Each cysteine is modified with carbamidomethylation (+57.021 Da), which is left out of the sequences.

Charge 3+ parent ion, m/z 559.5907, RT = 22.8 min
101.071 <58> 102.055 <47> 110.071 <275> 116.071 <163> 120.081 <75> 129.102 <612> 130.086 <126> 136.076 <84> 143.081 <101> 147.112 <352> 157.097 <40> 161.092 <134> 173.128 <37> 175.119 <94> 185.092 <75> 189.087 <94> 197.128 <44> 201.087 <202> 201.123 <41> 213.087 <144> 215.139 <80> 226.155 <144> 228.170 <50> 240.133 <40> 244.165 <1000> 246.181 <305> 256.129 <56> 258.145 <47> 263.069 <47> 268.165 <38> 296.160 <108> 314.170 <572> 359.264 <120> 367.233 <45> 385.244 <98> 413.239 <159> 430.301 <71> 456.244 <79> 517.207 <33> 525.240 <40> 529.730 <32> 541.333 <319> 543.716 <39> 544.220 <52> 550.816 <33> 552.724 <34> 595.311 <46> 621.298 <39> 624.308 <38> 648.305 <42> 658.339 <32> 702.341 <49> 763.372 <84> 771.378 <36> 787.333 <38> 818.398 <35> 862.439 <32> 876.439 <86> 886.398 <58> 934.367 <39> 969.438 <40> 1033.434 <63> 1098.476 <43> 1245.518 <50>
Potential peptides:
1. STM[Oxidation]DFSTHQAVPDPK (probable, 90%)
PTMs: oxidation on M3 | Elemental formula: C71H109N19O26S | Calculated monoisotopic mass: 1675.7512 Da | Share of listed intensity explained: 42% | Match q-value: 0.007 | From protein: Transforming acidic coiled-coil-containing protein 2 (TACC2, O95359) | Position in protein: 1206-1220 | Neutral mass: 1675.750 Da | Order not fixed by the main ion series: S1-T2, M3-V11, P12-D13
Assignments:
101.071 <58>[Q immonium] 102.055 <47>[?] 110.071 <275>[H immonium] 116.071 <163>[?] 120.081 <75>[F immonium] 129.102 <612>[y1-H2O] 130.086 <126>[y1-NH3] 136.076 <84>[?] 143.081 <101>[?] 147.112 <352>[y1] 157.097 <40>[?] 161.092 <134>[a2] 173.128 <37>[?] 175.119 <94>[?] 185.092 <75>[?] 189.087 <94>[b2] 197.128 <44>[?] 201.087 <202>[?] 201.123 <41>[?] 213.087 <144>[?] 215.139 <80>[?] 226.155 <144>[y2-H2O] 228.170 <50>[?] 240.133 <40>[?] 244.165 <1000>[y2] 246.181 <305>[?] 256.129 <56>[?] 258.145 <47>[?] 263.069 <47>[?] 268.165 <38>[internal AVP] 296.160 <108>[?] 314.170 <572>[?] 359.264 <120>[?] 367.233 <45>[?] 385.244 <98>[?] 413.239 <159>[?] 430.301 <71>[?] 456.244 <79>[y4] 517.207 <33>[b9-H2O^2] 525.240 <40>[?] 529.730 <32>[?] 541.333 <319>[?] 543.716 <39>[?] 544.220 <52>[?] 550.816 <33>[?] 552.724 <34>[b10-H2O^2] 595.311 <46>[?] 621.298 <39>[?] 624.308 <38>[?] 648.305 <42>[?] 658.339 <32>[?] 702.341 <49>[?] 763.372 <84>[?] 771.378 <36>[?] 787.333 <38>[?] 818.398 <35>[?] 862.439 <32>[?] 876.439 <86>[?] 886.398 <58>[?] 934.367 <39>[?] 969.438 <40>[?] 1033.434 <63>[?] 1098.476 <43>[?] 1245.518 <50>[?]

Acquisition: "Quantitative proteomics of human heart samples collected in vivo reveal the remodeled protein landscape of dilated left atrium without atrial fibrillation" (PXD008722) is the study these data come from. The specimen is from Homo sapiens. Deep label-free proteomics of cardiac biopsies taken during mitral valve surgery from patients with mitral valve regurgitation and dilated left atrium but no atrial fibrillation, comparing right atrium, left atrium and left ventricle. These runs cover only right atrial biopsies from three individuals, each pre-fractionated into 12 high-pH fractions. Digestion protease: trypsin. The instrument was Q Exactive, and the fragmentation method was HCD.